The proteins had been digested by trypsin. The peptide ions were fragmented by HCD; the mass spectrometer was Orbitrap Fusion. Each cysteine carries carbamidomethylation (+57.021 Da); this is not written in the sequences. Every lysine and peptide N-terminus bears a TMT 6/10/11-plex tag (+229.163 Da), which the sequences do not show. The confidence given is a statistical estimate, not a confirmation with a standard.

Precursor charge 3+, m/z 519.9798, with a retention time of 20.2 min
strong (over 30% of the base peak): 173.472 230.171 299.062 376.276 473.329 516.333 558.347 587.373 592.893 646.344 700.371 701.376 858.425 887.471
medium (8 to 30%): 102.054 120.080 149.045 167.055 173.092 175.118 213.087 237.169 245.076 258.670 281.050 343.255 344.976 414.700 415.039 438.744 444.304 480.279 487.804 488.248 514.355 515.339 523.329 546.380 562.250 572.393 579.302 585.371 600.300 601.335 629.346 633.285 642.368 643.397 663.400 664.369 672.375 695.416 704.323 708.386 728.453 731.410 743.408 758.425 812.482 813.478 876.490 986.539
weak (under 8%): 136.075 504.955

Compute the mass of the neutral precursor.
Mass (neutral) 1556.918 Da, computed as (m/z − 1.00728) × 3.

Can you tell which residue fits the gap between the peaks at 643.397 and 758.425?
For a gap of 115.028, the match is aspartate (D), with residue mass 115.027.

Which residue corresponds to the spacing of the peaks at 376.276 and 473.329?
Delta = 97.053; match: proline (P) (residue mass 97.053).

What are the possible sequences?
ATLQDEVVPK (near certain)

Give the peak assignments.
y1 at 376.276, y2 at 473.329, y2 2+ at 237.169, y3 at 572.393, b3 at 515.339, b4 at 643.397, b5 at 758.425, b6 at 887.471, b7 at 986.539, Imm-E at 102.054, whole tag at 230.171

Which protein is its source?
ENTH domain-containing protein (CHLRE_09g393136v5, A0A2K3DEC1), residues 46 to 55.

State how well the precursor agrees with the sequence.
That is an error of -0.2 ppm, since the calculated m/z is 519.9799.

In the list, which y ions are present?
y1, y2 and y3.

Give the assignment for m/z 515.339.
Ion b3 is the peak at m/z 515.339: the first 3 residues (ATL), charge 1+.